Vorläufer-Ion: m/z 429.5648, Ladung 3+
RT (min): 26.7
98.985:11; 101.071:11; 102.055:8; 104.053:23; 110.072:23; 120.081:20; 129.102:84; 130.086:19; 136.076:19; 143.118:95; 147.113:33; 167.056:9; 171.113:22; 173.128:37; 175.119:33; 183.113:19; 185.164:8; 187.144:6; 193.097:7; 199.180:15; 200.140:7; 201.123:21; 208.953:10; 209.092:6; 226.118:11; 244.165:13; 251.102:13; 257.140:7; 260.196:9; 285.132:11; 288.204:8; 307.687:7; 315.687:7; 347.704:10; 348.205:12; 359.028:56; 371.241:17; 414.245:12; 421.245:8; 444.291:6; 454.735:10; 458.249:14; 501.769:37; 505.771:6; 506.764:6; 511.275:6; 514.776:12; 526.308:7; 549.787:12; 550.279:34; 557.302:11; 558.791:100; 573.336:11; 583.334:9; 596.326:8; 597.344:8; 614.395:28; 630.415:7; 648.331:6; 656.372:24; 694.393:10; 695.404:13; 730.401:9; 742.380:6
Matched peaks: 175.12 y1 +R, 315.69 y5(2+), 458.25 y8(2+) +GVE, 501.77 y9(2+) +S, 558.79 y10(2+) +N, 171.11 b2 +GL, 742.38 y6-17, 549.79 y10-18(2+), 550.28 y10-17(2+), 143.12 a2, 102.06 imm E
Sequence: GLNSGVEIEGRR, probability 90%
Mods: none | Monoisotopic mass: 1285.6739 Da | Error: -1.0 ppm | Bonds covered: 5 of 11 | Source protein: Uncharacterized protein (100116625, A0A7M7G319) | Taxon: Nasonia vitripennis | Measured neutral mass: 1285.673 Da | Order not shown by the fragments: G1-L2, G5-E7, I8-R11

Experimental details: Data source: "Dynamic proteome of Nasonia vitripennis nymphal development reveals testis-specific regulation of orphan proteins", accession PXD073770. Organism: Nasonia vitripennis. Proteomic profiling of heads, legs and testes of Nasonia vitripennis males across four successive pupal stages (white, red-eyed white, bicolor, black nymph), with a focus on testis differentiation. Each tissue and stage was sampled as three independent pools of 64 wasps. Cleaved with trypsin. Instrument: Q Exactive HF.